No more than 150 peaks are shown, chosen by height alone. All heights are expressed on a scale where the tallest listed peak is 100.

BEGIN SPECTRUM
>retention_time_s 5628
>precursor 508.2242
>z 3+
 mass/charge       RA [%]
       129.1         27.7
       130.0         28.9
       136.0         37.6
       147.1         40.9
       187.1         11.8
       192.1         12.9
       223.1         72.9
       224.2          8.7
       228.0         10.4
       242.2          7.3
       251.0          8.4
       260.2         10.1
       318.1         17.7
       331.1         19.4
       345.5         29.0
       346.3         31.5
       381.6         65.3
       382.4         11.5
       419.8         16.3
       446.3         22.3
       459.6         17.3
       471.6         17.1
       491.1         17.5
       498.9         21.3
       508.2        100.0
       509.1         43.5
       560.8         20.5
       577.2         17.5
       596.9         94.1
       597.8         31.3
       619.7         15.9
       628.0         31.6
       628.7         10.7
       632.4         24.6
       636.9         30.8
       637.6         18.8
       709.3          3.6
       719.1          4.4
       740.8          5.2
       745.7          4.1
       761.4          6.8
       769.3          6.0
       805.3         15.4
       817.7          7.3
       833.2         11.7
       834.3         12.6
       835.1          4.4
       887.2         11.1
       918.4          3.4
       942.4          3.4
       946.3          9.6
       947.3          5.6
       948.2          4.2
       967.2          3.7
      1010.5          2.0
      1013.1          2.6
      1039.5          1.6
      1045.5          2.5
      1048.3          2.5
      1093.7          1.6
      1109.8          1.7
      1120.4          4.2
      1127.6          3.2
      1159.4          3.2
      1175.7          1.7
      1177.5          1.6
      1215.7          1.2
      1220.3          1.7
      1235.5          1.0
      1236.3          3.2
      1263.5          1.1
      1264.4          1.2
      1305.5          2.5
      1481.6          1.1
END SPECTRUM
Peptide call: SYLNMDAIMDAIK, carrying a calcium ion in place of two protons (+37.947 Da) at an undetermined site
How sure: 90%
Protein match: Propionyl-CoA carboxylase alpha chain, mitochondrial (pcca.L, A0A1L8HH71) | Position in protein: 116-128 | Protein's organism: Xenopus laevis
Matched peaks:
129.1 y(1)-H2O
136.0 imm(Y)
147.1 y(1)
223.1 a(2)
242.2 y(2)-H2O
251.0 b(2)
260.2 y(2)
331.1 y(3)
345.5 y(6)^2+
381.6 b(6)^2+ or y(7)^2+
446.3 y(4)
577.2 y(5)
596.9 b(10)^2+
628.0 y(11)-H2O^2+
632.4 b(11)^2+
636.9 y(11)^2+
709.3 y(12)-H2O^2+
761.4 y(7)
833.2 b(7)
946.3 b(8)
947.3 b(8) M+1
1045.5 y(9)
1159.4 y(10)
1263.5 b(11)

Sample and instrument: This sample is of Xenopus laevis origin. The sample: material: egg extract; extract: biotinylated H3.3 N-terminal tail peptide pull-down, streptavidin beads. Enzyme: trypsin. Mass spectrometer: Orbitrap Fusion. Fragmentation method: HCD. MS2 resolution: low (0.5 m/z tolerance).